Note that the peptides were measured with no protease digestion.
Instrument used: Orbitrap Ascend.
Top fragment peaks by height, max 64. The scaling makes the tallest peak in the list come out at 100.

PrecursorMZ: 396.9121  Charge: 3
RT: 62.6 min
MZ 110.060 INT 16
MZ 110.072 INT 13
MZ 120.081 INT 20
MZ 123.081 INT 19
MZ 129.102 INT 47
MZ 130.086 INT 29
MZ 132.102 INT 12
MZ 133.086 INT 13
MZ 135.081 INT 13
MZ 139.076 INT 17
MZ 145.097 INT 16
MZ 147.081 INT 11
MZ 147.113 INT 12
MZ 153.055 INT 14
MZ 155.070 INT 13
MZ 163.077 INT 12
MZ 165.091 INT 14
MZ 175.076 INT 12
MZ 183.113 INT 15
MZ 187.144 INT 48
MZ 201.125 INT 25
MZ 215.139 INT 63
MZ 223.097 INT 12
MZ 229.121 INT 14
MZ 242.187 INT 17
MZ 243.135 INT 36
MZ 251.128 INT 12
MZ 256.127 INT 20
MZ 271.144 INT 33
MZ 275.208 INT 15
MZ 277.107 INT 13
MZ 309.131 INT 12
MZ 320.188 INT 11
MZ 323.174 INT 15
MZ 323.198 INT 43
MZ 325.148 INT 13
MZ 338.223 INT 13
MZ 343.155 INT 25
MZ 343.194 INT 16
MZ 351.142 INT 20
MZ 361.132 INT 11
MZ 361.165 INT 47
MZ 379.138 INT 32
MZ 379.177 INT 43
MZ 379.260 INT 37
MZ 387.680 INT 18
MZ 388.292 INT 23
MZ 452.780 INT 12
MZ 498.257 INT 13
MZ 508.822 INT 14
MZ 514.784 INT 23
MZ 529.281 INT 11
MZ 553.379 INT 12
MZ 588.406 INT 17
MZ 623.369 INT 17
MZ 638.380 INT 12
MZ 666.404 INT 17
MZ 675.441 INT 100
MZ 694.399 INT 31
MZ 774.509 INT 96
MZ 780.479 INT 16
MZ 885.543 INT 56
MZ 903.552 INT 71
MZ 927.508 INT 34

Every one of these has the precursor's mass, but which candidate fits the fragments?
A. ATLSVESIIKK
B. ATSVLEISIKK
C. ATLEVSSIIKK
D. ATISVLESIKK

Answer: C

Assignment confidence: very high
Fragment annotation: 129.102 is y(1)-H2O; 130.086 is y(1)-NH3; 145.097 is a(2); 147.113 is y(1); 275.208 is y(2); 338.223 is y(6)(2+); 388.292 is y(3); 508.822 is y(9)(2+); 588.406 is y(5); 675.441 is y(6); 774.509 is y(7); 885.543 is y(8)-H2O; 903.552 is y(8)